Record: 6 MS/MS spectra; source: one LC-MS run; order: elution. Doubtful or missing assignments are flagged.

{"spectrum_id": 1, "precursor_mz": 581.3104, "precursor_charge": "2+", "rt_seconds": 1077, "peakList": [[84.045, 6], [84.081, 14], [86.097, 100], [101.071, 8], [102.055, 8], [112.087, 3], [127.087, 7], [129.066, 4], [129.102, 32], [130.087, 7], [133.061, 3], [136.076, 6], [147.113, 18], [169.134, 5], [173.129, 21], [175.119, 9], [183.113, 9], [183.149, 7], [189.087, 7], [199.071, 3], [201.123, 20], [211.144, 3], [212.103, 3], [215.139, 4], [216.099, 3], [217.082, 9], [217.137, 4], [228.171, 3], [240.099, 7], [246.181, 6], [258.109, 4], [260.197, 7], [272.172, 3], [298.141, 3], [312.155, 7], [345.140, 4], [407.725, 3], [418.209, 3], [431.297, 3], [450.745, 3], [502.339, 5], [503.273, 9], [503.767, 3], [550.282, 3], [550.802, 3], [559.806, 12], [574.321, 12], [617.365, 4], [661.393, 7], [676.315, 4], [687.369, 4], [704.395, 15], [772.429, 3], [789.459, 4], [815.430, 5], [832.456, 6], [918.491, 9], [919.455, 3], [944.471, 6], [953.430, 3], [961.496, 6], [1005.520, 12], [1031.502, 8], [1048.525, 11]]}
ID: ISEQSDAK[Carbamyl]LK (strong, 90%)
Formula: C48H84N14O19 | Theoretical neutral mass: 1160.6037 Da | Matched intensity: 69% | Source protein: ATP synthase F(1) complex subunit alpha, mitochondrial (ATP5F1A, P25705) | Order not shown by the fragments: none
Interpreted peaks: 86.097 (imm L/I), 129.102 (y1-H2O), 173.129 (a2), 201.123 (b2), 147.113 (y1), 704.395 (y6), 84.081 (imm K-NH3), 1048.525 (y9), 217.082 (internal-SE), 183.113 (b2-H2O), 102.055 (imm E), 1031.502 (y9-NH3), 101.071 (imm Q), 240.099 (internal-EQ-H2O), 189.087 (internal-SE-CO), 312.155 (b3-H2O), 130.087 (y1-NH3), 260.197 (y2), 961.496 (y8), 832.456 (y7), 944.471 (y8-NH3), 84.045 (imm E-H2O), 815.430 (y7-NH3), 502.339 (y4), 687.369 (y6-NH3), 617.365 (y5), 345.140 (internal-SEQ), 258.109 (internal-EQ), 431.297 (y3), 199.071 (internal-SE-H2O), 216.099 (internal-QS), 407.725 (y7-H2O 2+)

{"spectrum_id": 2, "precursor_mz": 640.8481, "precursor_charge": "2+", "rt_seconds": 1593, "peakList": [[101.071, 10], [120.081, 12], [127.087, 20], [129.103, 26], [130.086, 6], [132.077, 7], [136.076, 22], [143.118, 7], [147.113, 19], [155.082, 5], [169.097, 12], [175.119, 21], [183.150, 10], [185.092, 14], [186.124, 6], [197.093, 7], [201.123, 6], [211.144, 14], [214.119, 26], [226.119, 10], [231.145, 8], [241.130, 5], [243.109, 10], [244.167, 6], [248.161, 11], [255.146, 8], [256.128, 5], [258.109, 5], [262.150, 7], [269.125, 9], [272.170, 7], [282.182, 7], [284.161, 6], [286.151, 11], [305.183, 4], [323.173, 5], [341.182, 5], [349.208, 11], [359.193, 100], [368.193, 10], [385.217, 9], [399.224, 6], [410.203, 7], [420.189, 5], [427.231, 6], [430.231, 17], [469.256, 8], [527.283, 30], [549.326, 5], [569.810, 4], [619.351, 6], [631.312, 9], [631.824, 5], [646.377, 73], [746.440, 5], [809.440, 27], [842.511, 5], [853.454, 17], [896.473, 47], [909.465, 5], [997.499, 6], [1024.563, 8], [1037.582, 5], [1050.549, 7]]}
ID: VNK[Carbamyl]SYPSLTTK (strong, 90%)
Formula: C56H93N15O19 | Theoretical neutral mass: 1279.6772 Da | Matched intensity: 40% | Source protein: 116 kDa U5 small nuclear ribonucleoprotein component (EFTUD2, Q15029) | Order not shown by the fragments: V1-N2
Interpreted peaks: 646.377 (y6), 896.473 (y8), 809.440 (y7), 129.103 (y1-H2O), 214.119 (b2), 136.076 (imm Y), 147.113 (y1), 349.208 (y3), 248.161 (y2), 368.193 (b3-NH3), 385.217 (b3), 410.203 (b7 2+), 197.093 (b2-NH3), 1050.549 (y9-NH3), 130.086 (y1-NH3), 186.124 (a2), 399.224 (internal-PSLT), 549.326 (y5)

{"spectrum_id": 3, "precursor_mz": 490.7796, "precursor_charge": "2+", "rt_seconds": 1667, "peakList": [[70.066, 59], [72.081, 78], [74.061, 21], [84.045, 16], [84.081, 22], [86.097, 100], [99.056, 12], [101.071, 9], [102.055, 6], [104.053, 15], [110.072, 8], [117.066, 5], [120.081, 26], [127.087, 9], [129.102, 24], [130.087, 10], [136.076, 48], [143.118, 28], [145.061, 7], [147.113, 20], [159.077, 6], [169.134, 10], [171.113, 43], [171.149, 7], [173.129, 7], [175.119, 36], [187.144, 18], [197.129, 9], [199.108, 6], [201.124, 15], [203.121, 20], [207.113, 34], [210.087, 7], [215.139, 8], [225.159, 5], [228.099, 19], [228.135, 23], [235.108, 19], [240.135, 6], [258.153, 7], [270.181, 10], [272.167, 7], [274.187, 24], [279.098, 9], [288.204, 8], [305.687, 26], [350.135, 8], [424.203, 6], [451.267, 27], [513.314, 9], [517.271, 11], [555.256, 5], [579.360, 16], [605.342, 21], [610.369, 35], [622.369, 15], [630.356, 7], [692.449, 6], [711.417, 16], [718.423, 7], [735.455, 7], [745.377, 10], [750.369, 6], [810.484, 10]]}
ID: GSTIK[Carbamyl]YLR (strong, 90%)
Formula: C43H73N13O13 | Theoretical neutral mass: 979.5451 Da | Matched intensity: 28% | Source protein: U6 snRNA-associated Sm-like protein LSm4 (LSM4, Q9Y4Z0) | Order not shown by the fragments: G1-S2
Interpreted peaks: 86.097 (imm L/I), 136.076 (imm Y), 175.119 (y1), 451.267 (y3), 74.061 (imm T), 605.342 (y4-NH3), 228.099 (b3-H2O), 622.369 (y4), 288.204 (y2), 145.061 (b2), 735.455 (y5), 718.423 (y5-NH3), 117.066 (a2)

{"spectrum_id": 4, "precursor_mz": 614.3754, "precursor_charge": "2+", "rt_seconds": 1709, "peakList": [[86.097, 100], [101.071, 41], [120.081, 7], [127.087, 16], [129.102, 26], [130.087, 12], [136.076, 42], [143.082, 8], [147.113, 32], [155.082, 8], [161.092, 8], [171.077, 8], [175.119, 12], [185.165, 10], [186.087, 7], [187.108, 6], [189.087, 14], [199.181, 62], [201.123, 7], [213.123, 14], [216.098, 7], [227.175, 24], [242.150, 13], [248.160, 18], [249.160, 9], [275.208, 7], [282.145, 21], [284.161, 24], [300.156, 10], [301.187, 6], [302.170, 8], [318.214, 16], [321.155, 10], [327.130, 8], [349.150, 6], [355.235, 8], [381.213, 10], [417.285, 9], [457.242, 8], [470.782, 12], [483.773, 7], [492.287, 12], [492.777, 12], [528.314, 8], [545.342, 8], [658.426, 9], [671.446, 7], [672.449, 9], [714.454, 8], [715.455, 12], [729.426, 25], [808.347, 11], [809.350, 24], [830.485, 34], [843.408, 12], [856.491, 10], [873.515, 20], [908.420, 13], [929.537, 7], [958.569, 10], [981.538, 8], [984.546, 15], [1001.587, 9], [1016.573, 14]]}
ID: LLQSQLQVK[Carbamyl]K (strong, 90%)
Formula: C54H98N16O16 | Theoretical neutral mass: 1226.7347 Da | Matched intensity: 45% | Source protein: Splicing factor 45 (RBM17, Q96I25) | Order not shown by the fragments: S4-Q5
Interpreted peaks: 86.097 (imm L/I), 199.181 (a2), 101.071 (imm Q), 147.113 (y1), 129.102 (y1-H2O), 227.175 (b2), 873.515 (y7), 318.214 (y2), 984.546 (y8-NH3), 492.777 (y8-NH3 2+), 492.287 (y8-H2O 2+), 130.087 (y1-NH3), 856.491 (y7-NH3), 658.426 (y5), 417.285 (y3), 545.342 (y4), 355.235 (b3), 457.242 (internal-LQSQ), 528.314 (y4-NH3), 301.187 (y2-NH3)

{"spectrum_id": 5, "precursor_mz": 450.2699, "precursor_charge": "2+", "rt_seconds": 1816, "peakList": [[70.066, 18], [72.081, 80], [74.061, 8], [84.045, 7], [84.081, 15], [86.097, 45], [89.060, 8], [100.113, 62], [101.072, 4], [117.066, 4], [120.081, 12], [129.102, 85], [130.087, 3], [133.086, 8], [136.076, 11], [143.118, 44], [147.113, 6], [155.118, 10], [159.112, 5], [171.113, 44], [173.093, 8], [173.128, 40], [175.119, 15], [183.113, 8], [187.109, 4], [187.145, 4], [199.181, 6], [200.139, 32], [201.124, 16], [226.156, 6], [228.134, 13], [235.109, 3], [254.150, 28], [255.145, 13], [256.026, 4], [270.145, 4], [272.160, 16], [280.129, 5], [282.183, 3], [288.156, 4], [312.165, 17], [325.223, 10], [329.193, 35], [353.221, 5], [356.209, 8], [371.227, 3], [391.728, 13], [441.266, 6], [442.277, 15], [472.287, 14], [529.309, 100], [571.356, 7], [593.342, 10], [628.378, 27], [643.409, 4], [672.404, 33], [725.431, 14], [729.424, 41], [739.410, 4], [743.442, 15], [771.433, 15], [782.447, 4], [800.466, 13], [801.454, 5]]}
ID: [Carbamyl]-LLTSLGPR (very weak, 35%); or [Carbamyl]-LLSTLGPR (very weak, 30%); or anything else (very weak, 35%)
The peaks leave doubt about the order of one residue pair.
Interpreted peaks for the leading candidate: 529.309 (y5), 129.102 (a1), 86.097 (imm L/I), 329.193 (y3), 70.066 (imm P), 312.165 (y3-NH3), 442.277 (y4), 175.119 (y1), 743.442 (y7), 255.145 (y2-NH3), 74.061 (imm T), 441.266 (precursor-H2O 2+), 353.221 (b3-H2O), 371.227 (b3)

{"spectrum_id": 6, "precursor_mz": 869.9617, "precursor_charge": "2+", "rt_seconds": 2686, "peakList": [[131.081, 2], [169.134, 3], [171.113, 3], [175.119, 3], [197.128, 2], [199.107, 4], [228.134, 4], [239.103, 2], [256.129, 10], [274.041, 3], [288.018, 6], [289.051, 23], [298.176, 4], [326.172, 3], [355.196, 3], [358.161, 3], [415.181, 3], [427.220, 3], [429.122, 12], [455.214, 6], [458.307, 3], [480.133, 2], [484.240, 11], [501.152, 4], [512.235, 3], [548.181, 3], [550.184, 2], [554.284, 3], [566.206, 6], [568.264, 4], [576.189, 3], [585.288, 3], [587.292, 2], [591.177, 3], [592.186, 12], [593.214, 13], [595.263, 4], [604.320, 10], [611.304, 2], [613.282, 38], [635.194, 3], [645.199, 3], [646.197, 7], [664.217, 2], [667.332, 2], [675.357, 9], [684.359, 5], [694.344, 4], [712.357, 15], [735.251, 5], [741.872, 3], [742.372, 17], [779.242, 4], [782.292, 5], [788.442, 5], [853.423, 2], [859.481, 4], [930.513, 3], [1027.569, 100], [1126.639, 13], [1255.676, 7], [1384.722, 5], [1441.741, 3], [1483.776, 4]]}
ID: [Carbamidomethyl]-TPVEEVPAAIAPFQGR (moderate, 70%); or anything else (very weak, 30%)
Interpreted peaks: 1027.569 (y10), 613.282 (b5), 712.357 (b6), 1126.639 (y11), 484.240 (b4), 256.129 (b2), 604.320 (y5), 675.357 (y6), 1255.676 (y12), 455.214 (internal-PVEE), 1384.722 (y13), 684.359 (a6), 788.442 (y7), 694.344 (b6-H2O), 859.481 (y8), 228.134 (a2), 930.513 (y9), 175.119 (y1), 355.196 (b3), 326.172 (internal-PVE), 585.288 (a5), 169.134 (internal-PV-CO), 554.284 (internal-PVEEV), 358.161 (internal-VEE), 587.292 (y5-NH3), 197.128 (internal-PV), 131.081 (a1)

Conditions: The sample analysed here came from Homo sapiens. Sample details: treatment: bait: biotinylated LINC00955 RNA probe. For digestion, trypsin was used. Recorded with HCD fragmentation (instrument: Q Exactive HF).